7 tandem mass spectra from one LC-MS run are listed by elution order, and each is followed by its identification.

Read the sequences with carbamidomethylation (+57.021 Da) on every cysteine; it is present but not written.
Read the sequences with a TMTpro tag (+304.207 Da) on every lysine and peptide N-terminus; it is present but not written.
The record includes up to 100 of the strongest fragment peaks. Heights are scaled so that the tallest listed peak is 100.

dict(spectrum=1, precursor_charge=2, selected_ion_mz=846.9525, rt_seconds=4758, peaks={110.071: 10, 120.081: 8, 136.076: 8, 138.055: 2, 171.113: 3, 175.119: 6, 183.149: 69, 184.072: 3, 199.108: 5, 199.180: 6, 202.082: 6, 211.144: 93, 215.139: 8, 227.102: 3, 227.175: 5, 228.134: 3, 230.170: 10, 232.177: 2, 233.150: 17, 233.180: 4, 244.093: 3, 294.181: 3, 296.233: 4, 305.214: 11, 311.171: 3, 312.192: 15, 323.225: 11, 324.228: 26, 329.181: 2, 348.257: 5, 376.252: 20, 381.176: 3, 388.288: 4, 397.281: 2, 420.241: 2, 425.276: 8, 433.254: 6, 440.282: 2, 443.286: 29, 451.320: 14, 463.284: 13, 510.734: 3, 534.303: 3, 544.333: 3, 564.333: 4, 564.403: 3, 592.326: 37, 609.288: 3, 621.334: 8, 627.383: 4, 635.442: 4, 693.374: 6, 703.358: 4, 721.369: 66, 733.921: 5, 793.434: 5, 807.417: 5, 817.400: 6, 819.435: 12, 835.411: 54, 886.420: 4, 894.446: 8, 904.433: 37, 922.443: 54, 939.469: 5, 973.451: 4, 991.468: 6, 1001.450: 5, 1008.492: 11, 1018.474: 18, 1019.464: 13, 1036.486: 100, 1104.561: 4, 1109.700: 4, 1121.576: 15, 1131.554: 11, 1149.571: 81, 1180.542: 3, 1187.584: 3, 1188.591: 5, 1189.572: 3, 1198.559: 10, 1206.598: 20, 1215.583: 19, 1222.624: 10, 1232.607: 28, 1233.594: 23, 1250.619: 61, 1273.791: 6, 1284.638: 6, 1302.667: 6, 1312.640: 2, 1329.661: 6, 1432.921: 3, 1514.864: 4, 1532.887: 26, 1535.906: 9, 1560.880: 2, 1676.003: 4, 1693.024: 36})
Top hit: ASEENSNLTPLIT - high, 99%
Modified residues: only the fixed ones
Measured neutral mass: 1691.890 Da
Ion assignments:
  1036.486 b7
  211.144 int(PL)
  1149.571 b8
  183.149 int(PL-CO)
  721.369 b4
  1250.619 b9
  835.411 b5
  922.443 b6
  904.433 b6-H2O
  592.326 b3
  443.286 y4
  1232.607 b9-H2O
  324.228 int(PLI)
  1233.594 b9-NH3
  376.252 b1
  1018.474 b7-H2O
  233.150 y2
  1121.576 a8
  312.192 int(LTP)
  463.284 b2
  1019.464 b7-NH3
  1131.554 b8-H2O
  1008.492 a7
  305.214 whole tag
  1222.624 a9
  894.446 a6
  215.139 y2-H2O
  425.276 y4-H2O
  817.400 b5-H2O
  202.082 int(NS)
  199.180 int(LI-CO)
  693.374 a4
  1329.661 b10-H2O
  227.175 int(LI)
  348.257 a1
  199.108 int(TP)
  807.417 a5
  564.333 a3
  703.358 b4-H2O
  294.181 int(LTP-H2O)
  244.093 int(EN)
  171.113 int(TP-CO)
  184.072 int(NS-H2O)
  544.333 y5
  311.171 int(NLT-H2O)
  228.134 int(NL)
  329.181 int(NLT)

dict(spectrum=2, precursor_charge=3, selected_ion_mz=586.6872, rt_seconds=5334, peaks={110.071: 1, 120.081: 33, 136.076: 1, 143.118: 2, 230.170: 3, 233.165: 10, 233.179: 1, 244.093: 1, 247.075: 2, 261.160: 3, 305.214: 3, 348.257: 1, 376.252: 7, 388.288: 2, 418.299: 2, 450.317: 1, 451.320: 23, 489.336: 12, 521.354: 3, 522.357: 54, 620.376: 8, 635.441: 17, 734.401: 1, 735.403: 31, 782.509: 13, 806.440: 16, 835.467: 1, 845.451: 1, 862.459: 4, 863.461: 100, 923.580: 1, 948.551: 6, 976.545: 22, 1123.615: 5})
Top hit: AIMDAGIFIAK - high, 99%
Modified residues: only the fixed ones
Measured neutral mass: 1757.040 Da
Ion assignments:
  863.461 b6
  522.357 y2
  120.081 imm F
  735.403 b4
  451.320 y1
  976.545 b7
  635.441 y3
  806.440 b5
  782.509 y4
  489.336 b2
  233.165 int(IF-CO)
  620.376 b3
  376.252 b1
  948.551 a7
  1123.615 b8
  261.160 int(IF)
  305.214 whole tag
  247.075 int(MD)
  835.467 a6
  845.451 b6-H2O
  244.093 int(DAG)
  348.257 a1

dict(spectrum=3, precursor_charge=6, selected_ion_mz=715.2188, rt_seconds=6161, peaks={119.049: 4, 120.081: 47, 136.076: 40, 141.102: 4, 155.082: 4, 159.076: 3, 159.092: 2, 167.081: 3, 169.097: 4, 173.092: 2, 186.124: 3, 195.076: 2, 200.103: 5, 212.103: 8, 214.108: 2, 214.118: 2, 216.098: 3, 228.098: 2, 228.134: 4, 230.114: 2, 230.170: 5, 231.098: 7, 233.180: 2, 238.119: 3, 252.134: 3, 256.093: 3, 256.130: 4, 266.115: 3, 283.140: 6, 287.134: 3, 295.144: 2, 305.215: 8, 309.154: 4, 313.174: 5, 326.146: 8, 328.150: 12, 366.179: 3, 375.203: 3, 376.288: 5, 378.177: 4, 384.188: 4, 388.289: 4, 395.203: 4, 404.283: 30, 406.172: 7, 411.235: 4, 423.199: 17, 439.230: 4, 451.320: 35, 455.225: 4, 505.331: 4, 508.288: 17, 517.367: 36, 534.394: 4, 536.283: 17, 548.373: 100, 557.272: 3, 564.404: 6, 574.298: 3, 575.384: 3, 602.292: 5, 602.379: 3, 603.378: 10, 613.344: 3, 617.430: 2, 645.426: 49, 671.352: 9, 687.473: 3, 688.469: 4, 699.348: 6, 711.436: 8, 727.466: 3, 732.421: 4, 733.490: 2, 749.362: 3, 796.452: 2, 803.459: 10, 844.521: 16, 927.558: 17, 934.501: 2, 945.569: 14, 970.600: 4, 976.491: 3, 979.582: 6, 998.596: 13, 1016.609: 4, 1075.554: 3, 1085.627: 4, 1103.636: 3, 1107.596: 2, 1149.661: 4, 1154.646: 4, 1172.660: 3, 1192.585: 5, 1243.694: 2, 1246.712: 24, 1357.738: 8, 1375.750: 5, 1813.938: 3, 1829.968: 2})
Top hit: VIQAQTASSANPASQAFFLNVVDSAAFPPGGNLYPK - fairly high, 90%
Modified residues: only the fixed ones
Measured neutral mass: 4285.269 Da
Ion assignments:
  548.373 y2
  645.426 b3
  120.081 imm F
  136.076 imm Y
  517.367 b2
  451.320 y1
  404.283 b1
  1246.712 y9
  423.199 int(PPGGN)
  536.283 int(PPGGNL)
  927.558 b6-H2O
  844.521 b5
  945.569 b6
  998.596 b7-H2O
  1357.738 b11-H2O
  711.436 y3
  305.215 whole tag
  212.103 int(NP)
  326.146 int(PGGN)
  283.140 int(ANP)
  1375.750 b11
  376.288 a1
  200.103 int(QA)
  602.292 int(PASQAF)
  1016.609 b7
  155.082 int(PG)
  1149.661 y8
  169.097 int(PA)
  228.134 int(LN)
  1085.627 b8-H2O
  455.225 int(PASQA)
  141.102 int(PA-CO)
  309.154 int(PPGG)
  439.230 int(PGGNL)
  384.188 int(PASQ)
  256.130 int(PAS)
  186.124 int(NV-CO)
  375.203 int(FLN)
  238.119 int(PAS-H2O)
  366.179 int(AFF)
  216.098 int(SQ)
  1172.660 b9-H2O
  287.134 int(ASQ)
  252.134 int(PPG)
  159.076 int(AS)
  1103.636 b8
  214.118 int(NV)
  295.144 int(FF)
  617.430 a3
  230.114 int(QT)
  1243.694 b10-H2O
  173.092 int(TA)
  1829.968 b16

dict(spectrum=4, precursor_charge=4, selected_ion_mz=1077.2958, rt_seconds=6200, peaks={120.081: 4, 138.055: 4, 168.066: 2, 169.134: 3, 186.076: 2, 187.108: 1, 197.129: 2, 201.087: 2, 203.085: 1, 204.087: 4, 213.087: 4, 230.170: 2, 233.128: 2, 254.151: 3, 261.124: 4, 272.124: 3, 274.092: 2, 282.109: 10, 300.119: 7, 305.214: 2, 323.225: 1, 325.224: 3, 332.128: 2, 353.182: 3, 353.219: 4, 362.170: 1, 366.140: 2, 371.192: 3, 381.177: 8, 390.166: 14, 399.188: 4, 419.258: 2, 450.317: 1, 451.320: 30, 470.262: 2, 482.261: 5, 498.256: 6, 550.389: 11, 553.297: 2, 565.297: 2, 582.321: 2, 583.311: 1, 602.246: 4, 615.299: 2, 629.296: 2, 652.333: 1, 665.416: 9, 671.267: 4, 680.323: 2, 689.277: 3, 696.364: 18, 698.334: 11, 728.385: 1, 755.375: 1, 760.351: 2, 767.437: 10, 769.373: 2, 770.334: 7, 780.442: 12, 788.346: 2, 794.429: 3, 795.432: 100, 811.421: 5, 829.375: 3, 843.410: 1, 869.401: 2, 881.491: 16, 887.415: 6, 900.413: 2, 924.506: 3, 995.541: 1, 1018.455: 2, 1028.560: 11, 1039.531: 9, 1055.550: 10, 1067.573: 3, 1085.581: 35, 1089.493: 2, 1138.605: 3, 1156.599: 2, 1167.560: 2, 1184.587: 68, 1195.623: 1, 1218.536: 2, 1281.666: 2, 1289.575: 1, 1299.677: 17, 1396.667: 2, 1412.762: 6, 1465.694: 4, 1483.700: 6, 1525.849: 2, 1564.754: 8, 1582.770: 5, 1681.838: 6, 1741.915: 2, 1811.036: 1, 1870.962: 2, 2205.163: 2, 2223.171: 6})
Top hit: NYNVPYEPDSVVMAEAPVGVETDLIDVGFTDDVK - high, 99%
Modified residues: only the fixed ones
Measured neutral mass: 4305.154 Da
Ion assignments:
  795.432 b4
  1184.587 b7
  1085.581 y7
  451.320 y1
  696.364 b3
  1299.677 y9
  881.491 y5
  390.166 int(PYE)
  780.442 y4
  550.389 y2
  1028.560 y6
  282.109 int(PDS-H2O)
  1055.550 b6
  767.437 a4
  665.416 y3
  1564.754 b11-H2O
  300.119 int(PDS)
  1483.700 b10
  498.256 int(PDSVV)
  1681.838 b12
  2223.171 y18
  1412.762 y10
  1582.770 b11
  482.261 int(PVGVE)
  399.188 int(PDSV)
  1465.694 b10-H2O
  213.087 int(PD)
  120.081 imm F
  261.124 int(PY)
  602.246 int(PYEPD)
  353.219 int(PVGV)
  254.151 int(PVG)
  1067.573 y7-H2O
  689.277 int(PYEPDS)
  169.134 int(VP-CO)
  272.124 int(AEA)
  1138.605 y19-H2O++
  1156.599 a7
  582.321 b2
  419.258 b1
  233.128 int(PY-CO)
  1525.849 y11
  1396.667 b9
  1167.560 b7-NH3
  1741.915 y13
  629.296 int(PDSVVM)
  332.128 int(MAE)
  201.087 int(AE)
  1870.962 y14
  197.129 int(VP)
  305.214 whole tag
  2205.163 y18-H2O
  565.297 b2-NH3
  583.311 int(PVGVET)
  187.108 int(SV)
  203.085 int(MA)

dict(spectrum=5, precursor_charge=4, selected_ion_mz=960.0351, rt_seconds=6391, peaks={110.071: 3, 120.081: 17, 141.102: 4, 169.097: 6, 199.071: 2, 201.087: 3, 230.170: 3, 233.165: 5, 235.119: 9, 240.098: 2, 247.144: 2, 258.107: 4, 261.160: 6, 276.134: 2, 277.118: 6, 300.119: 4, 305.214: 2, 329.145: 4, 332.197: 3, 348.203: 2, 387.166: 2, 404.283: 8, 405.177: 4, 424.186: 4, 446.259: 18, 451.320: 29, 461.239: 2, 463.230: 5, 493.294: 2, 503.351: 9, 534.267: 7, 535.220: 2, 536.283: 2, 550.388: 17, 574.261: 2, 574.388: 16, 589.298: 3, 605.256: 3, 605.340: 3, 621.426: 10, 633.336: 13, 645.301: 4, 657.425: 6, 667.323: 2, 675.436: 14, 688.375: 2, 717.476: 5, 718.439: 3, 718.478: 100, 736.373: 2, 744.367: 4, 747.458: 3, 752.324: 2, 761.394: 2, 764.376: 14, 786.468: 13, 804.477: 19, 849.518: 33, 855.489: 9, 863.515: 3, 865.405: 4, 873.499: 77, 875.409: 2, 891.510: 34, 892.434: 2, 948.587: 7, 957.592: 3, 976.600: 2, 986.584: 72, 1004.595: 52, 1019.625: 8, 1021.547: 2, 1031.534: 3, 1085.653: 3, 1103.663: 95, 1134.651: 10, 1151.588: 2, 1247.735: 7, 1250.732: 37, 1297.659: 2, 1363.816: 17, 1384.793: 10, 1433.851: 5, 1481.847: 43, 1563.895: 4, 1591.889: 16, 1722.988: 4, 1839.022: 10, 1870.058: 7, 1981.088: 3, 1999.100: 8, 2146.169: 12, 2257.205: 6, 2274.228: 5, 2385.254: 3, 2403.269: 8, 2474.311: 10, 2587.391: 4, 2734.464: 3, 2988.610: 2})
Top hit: VVATESLVFLAEQFEFLQPHLDAVMPAVK - high, 99%
Modified residues: only the fixed ones
Measured neutral mass: 3836.111 Da
Ion assignments:
  718.478 y4
  1103.663 b8
  873.499 b6-H2O
  986.584 b7-H2O
  1004.595 b7
  1481.847 y11
  1250.732 b9
  891.510 b6
  849.518 y5
  451.320 y1
  804.477 b5
  120.081 imm F
  550.388 y2
  1363.816 b10
  574.388 b3
  1591.889 y12-H2O
  675.436 b4
  633.336 int(PHLDAV)
  786.468 b5-H2O
  2146.169 y16
  1134.651 y8
  1384.793 y10
  2474.311 y19
  621.426 y3
  1839.022 b14
  235.119 int(PH)
  503.351 b2
  2403.269 y18
  1019.625 y7
  1999.100 y15
  404.283 b1
  1870.058 y14
  948.587 y6
  1247.735 y9
  534.267 int(PHLDA)
  657.425 b4-H2O
  169.097 int(PA)
  277.118 int(FE)
  2257.205 y17-NH3
  261.160 int(FL)
  463.230 int(PHLD)
  233.165 int(FL-CO)
  2274.228 y17
  405.177 int(EQF)
  424.186 int(FEF)
  1722.988 y13
  2587.391 y20
  141.102 int(PA-CO)
  1563.895 b12
  258.107 int(EQ)
  329.145 int(AEQ)
  2734.464 y21
  2385.254 y18-H2O
  201.087 int(AE)
  332.197 int(FLA)
  863.515 a6
  1085.653 b8-H2O
  110.071 imm H
  1981.088 y15-H2O
  387.166 int(EQF-H2O)
  247.144 int(VF)
  976.600 a7
  461.239 int(FLAE)
  305.214 whole tag
  348.203 int(PHL)
  2988.610 b24
  276.134 int(QF)
  240.098 int(EQ-H2O)

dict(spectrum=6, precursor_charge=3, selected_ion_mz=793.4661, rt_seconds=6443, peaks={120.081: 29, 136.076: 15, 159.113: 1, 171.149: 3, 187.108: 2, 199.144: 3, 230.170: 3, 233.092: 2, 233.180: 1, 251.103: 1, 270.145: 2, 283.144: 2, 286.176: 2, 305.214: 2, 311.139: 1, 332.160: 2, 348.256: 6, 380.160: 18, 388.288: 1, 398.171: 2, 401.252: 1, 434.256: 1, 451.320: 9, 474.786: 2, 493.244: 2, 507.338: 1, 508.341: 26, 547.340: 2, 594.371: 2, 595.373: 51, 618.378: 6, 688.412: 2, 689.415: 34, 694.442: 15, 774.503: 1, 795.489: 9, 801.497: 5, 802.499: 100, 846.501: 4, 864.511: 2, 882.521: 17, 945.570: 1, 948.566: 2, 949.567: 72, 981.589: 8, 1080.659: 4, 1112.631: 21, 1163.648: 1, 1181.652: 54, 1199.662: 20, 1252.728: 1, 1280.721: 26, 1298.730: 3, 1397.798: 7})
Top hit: ELAALFYSVVVSTVSGK - high, 99%
Modified residues: only the fixed ones
Measured neutral mass: 2377.376 Da
Ion assignments:
  802.499 b5
  949.567 b6
  1181.652 b8-H2O
  595.373 y3
  689.415 b4
  120.081 imm F
  508.341 y2
  1280.721 b9-H2O
  1112.631 b7
  1199.662 b8
  380.160 int(FYS-H2O)
  882.521 y6
  136.076 imm Y
  694.442 y4
  451.320 y1
  795.489 y5
  981.589 y7
  1397.798 b10
  618.378 b3
  1080.659 y8
  1298.730 b9
  199.144 int(VV)
  171.149 int(VV-CO)
  305.214 whole tag
  187.108 int(SV)
  233.092 int(YS-H2O)
  547.340 b2
  864.511 y6-H2O
  283.144 int(FY-CO)
  398.171 int(FYS)
  286.176 int(SVV)
  774.503 a5
  251.103 int(YS)
  311.139 int(FY)
  434.256 b1
  159.113 int(SV-CO)

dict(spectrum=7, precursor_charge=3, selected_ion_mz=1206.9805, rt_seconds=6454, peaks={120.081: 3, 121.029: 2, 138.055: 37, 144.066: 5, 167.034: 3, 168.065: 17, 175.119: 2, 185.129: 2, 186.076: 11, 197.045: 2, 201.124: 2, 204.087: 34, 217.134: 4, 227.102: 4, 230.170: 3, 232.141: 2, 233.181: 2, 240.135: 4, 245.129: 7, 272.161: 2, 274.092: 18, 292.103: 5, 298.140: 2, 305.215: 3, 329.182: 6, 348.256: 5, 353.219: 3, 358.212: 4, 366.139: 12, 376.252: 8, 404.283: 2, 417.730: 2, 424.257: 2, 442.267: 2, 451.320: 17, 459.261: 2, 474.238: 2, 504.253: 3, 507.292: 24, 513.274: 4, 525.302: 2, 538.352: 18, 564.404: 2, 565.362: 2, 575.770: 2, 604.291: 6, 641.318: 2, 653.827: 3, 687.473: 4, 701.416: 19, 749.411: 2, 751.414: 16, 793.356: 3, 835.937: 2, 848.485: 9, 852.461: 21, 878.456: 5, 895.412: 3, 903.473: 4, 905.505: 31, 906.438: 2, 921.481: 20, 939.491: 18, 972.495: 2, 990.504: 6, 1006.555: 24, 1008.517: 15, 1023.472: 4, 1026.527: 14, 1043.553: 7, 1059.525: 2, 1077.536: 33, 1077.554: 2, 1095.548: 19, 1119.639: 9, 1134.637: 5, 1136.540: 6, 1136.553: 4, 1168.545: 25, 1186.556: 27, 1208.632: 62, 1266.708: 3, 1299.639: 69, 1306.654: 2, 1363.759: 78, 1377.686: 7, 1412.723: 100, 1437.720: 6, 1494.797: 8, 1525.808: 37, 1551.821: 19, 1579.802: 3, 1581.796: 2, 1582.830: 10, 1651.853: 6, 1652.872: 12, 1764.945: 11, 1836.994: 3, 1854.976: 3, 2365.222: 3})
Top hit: AMPFTSSCLIIGSLALTGMPFLTGFYSK - high, 99%
Modified residues: only the fixed ones
Measured neutral mass: 3617.920 Da
Ion assignments:
  1412.723 b10
  1363.759 y9
  1299.639 b9
  1525.808 b11
  905.505 y5
  1186.556 b8
  1168.545 b8-H2O
  1006.555 y6
  507.292 b2
  852.461 b5
  921.481 b6-H2O
  1551.821 y11
  701.416 y3
  538.352 y2
  939.491 b6
  451.320 y1
  751.414 b4
  1008.517 b7-H2O
  1026.527 b7
  1652.872 y12
  1764.945 b14-H2O
  1582.830 b12
  1119.639 y7
  848.485 y4
  1494.797 y10
  376.252 b1
  245.129 int(PF)
  329.182 int(GSLA)
  1651.853 b13-H2O
  348.256 a1
  358.212 int(PFL)
  217.134 int(PF-CO)
  1836.994 y14
  1266.708 y8
  305.215 whole tag
  120.081 imm F
  474.238 int(SCLI)
  185.129 int(LA)
  459.261 int(PFLT)
  272.161 int(SLA)
  201.124 int(SL)

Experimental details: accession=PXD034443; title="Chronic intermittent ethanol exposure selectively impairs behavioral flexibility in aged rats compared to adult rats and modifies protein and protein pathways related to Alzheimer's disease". Source species: Rattus norvegicus. Sample details: material: hippocampus; time: young adult (8 weeks old at start); tmt mix: ethanol gavage and water gavage rats; fraction: 15. Proteins were proteolysed with trypsin. The instrument in this experiment was Q Exactive HF.